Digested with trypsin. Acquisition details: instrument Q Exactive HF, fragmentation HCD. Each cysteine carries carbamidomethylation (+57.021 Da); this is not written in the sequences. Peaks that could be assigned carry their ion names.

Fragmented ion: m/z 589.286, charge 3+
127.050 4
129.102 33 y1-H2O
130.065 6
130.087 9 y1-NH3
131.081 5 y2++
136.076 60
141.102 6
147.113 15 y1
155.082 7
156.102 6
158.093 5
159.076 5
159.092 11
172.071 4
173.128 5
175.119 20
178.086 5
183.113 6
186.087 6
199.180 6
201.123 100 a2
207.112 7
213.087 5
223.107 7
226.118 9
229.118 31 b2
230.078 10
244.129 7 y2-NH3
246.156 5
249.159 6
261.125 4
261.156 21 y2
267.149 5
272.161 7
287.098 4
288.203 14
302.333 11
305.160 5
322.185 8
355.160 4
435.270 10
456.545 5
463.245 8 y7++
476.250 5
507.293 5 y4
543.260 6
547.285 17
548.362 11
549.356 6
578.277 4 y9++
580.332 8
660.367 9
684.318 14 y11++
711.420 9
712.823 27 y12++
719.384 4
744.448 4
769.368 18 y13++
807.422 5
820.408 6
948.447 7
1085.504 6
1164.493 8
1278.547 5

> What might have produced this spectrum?
  DILGPDDDFRDFVNK (confident, 99%)

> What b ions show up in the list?
b2.